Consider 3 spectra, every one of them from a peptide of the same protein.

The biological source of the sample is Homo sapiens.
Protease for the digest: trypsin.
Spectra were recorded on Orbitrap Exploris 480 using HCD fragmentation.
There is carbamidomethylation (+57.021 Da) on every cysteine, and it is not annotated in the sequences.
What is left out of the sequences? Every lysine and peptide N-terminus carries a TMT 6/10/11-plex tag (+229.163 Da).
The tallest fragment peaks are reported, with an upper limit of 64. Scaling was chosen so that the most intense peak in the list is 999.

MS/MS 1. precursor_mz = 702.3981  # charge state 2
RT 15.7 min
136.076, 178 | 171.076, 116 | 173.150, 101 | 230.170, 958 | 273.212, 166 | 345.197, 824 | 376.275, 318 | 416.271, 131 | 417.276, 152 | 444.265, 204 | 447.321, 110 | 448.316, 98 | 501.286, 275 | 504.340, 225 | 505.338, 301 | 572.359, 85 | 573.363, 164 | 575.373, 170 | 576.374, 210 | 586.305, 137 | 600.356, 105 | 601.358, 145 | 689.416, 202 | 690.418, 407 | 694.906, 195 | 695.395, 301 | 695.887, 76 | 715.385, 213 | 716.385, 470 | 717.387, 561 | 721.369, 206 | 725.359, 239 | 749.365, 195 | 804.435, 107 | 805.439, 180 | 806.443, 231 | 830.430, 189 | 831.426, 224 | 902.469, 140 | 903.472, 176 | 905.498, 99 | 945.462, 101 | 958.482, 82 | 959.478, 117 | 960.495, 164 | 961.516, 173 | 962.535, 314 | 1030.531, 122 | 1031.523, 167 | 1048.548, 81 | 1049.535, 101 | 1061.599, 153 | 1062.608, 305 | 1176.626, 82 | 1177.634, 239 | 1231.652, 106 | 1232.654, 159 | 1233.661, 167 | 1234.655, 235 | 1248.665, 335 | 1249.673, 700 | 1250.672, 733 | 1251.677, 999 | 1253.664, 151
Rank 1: DVGVDNAGAK (confidence 0.99)
Explained peaks:
tag ion: 230.170
b1: 345.197
y1: 376.275
b3: 501.286
y3: 504.340
b5: 715.385
b2: 444.265
y5: 689.416
y4: 575.373
a2: 416.271
y6: 804.435
b4: 600.356
a4: 572.359

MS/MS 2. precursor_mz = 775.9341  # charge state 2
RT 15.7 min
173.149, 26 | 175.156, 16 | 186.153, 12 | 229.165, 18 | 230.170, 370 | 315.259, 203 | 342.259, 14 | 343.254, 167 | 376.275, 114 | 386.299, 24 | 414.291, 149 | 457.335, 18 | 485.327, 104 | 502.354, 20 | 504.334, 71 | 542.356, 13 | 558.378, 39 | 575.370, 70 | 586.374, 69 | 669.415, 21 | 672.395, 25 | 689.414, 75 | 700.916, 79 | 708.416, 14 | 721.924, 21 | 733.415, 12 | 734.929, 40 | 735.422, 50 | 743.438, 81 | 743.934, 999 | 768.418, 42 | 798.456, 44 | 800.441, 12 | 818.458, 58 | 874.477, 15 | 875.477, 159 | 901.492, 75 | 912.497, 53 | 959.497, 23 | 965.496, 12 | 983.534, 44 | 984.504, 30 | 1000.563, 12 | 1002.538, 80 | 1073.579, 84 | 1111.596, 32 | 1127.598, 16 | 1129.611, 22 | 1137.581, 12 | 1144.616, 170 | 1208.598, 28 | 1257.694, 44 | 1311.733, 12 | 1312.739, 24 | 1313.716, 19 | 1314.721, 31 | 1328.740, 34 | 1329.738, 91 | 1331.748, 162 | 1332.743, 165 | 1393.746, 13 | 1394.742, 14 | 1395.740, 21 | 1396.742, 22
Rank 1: IAATM(ox)ENAQK (confidence 0.99)
Explained peaks:
prec-CH4SO^2: 743.934
tag ion: 230.170
a1: 315.259
y9-CH4SO: 1144.616
b1: 343.254
b2: 414.291
y1: 376.275
b3: 485.327
y8-CH4SO: 1073.579
y7-CH4SO: 1002.538
y6-CH4SO: 901.492
y4: 689.414
y2: 504.334
y3: 575.370
b4: 586.374
y5: 818.458
b7-CH4SO: 912.497
b6-CH4SO: 798.456
b8-CH4SO: 983.534
a4: 558.378
b9-CH4SO: 1111.596
y9: 1208.598
y4-NH3: 672.395
a2: 386.299
b5-CH4SO: 669.415
a3: 457.335
b5: 733.415
y6: 965.496
y8: 1137.581
y5-H2O: 800.441

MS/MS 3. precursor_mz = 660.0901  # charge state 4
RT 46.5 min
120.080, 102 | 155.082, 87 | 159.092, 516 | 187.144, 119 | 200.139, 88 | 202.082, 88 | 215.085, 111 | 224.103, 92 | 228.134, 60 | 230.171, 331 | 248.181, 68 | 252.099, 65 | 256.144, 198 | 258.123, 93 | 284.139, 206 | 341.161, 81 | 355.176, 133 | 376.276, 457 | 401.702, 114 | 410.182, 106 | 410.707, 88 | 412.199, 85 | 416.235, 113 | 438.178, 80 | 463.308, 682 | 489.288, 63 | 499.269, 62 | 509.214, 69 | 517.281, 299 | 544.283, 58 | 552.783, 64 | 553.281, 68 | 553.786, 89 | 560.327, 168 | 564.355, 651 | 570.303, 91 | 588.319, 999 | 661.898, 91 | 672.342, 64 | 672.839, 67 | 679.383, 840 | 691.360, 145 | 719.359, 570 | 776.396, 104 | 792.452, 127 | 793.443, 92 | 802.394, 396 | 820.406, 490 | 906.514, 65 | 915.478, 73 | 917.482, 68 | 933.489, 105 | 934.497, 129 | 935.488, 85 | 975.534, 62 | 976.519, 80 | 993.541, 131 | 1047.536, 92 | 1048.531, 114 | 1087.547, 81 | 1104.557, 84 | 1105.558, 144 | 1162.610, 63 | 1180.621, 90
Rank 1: GETAMTINGPWAWSNIDTSK (confidence 0.99)
Explained peaks:
b4: 588.319
y4: 679.383
y2: 463.308
y3: 564.355
b5: 719.359
imm W: 159.092
b6: 820.406
y1: 376.276
b6-H2O: 802.394
tag ion: 230.171
b3: 517.281
internal PW: 284.139
internal PW-CO: 256.144
a4: 560.327
a5: 691.360
internal PWA: 355.176
y7: 993.541
b8 13C: 1048.531
b2: 416.235
b7: 933.489
internal WA: 258.123
b8: 1047.536
b4-H2O: 570.303
internal SN: 202.082
internal IN-CO: 200.139
internal GP: 155.082
internal GPWA: 412.199
b9: 1104.557
internal GPW: 341.161
y7-NH3: 976.519
b7-H2O: 915.478
y6: 906.514
a3: 489.288
y7-H2O: 975.534
b3-H2O: 499.269
internal IN: 228.134

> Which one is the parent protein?
Maltose/maltodextrin-binding periplasmic protein (malE, P0AEX9, Escherichia coli).

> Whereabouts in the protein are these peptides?
DVGVDNAGAK (206-215), GETAMTINGPWAWSNIDTSK (246-265), IAATMENAQK (343-352).

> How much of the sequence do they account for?
A total of 40 of 396 residues (10%).